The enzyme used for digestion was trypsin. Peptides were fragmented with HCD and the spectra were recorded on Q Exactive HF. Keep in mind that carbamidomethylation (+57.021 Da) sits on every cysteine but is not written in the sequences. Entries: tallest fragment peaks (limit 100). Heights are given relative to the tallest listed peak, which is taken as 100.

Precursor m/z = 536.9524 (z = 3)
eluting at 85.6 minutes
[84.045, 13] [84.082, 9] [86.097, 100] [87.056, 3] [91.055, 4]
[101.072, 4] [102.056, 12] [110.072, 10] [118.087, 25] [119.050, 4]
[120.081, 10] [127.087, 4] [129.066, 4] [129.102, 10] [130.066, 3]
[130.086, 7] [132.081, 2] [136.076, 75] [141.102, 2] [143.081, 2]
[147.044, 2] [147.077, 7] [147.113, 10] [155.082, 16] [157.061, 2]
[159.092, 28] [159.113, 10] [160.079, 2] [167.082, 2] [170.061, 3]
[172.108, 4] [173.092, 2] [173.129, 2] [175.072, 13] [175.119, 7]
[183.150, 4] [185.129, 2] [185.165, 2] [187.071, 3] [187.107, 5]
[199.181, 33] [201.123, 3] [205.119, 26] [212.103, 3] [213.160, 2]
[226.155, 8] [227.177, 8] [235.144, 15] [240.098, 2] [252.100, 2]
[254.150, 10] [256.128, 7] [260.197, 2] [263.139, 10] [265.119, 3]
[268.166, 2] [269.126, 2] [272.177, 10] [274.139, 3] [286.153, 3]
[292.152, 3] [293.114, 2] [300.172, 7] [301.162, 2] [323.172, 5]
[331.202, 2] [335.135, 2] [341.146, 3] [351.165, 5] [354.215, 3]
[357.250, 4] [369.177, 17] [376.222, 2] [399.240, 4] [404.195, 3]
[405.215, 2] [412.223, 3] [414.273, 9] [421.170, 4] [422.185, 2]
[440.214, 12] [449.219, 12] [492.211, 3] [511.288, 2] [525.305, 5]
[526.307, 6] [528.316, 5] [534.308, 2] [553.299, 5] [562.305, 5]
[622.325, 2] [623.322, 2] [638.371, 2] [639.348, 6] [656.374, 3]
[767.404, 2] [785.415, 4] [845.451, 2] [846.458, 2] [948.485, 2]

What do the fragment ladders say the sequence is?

The uncharged mass of the precursor at m/z 536.9524 (3+) is 1607.835 Da.

Series: y; read from: C-terminus; start: water plus a proton (19.018):
y1 147.113: +128.095 = K
y2 260.197: +113.084 = L/I
y3 357.250: +97.053 = P
y4 414.273: +57.023 = G
y5 528.316: +114.043 = N
y6 656.374: +128.058 = Q
y7 785.415: +129.041 = E
y8 948.485: +163.070 = Y
Last y ion to MH+: 660.36 = an open gap

b series, read from the N-terminus, starting from a proton (1.007):
b2 263.139: +262.132 = perhaps V + Y (order unknown)
b3 449.219: +186.080 = W
b4 562.305: +113.086 = L/I

Across the two ladders, b 562.305 to the complement of y 948.485: 99.06 = V

Sequence with mass gaps: <gap 262.132>WLVYEQNGPLK. Any L could be I.

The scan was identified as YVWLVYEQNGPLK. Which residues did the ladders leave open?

262.132: YV, 262.132 by calculation
Its calculated mass is 1607.835 Da, and the precursor gives 1607.835.

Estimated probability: 99%
Fragment annotation: 84.05 [imm(E-H2O)] | 84.08 [imm(K-NH3)] | 86.10 [imm(L/I)] | 87.06 [imm(N)] | 101.07 [imm(Q)] | 102.06 [imm(E)] | 127.09 [internal-GP-CO] | 129.10 [y_1-H2O] | 130.09 [y_1-NH3] | 136.08 [imm(Y)] | 147.11 [y_1] | 155.08 [internal-GP] | 159.09 [imm(W)] | 185.17 [internal-LV-CO] | 213.16 [internal-LV] | 235.14 [a_2] | 260.20 [y_2] | 263.14 [b_2] | 265.12 [internal-YE-CO] | 268.17 [internal-GPL] | 269.13 [internal-NGP] | 272.18 [internal-WL-CO] | 286.15 [internal-VW] | 293.11 [internal-YE] | 300.17 [internal-WL] | 357.25 [y_3] | 376.22 [internal-LVY] | 399.24 [internal-VWL] | 414.27 [y_4] | 421.17 [internal-YEQ] | 449.22 [b_3] | 511.29 [y_5-NH3] | 528.32 [y_5] | 534.31 [a_4] | 562.31 [b_4] | 639.35 [y_6-NH3] | 656.37 [y_6] | 767.40 [y_7-H2O] | 785.42 [y_7] | 948.49 [y_8]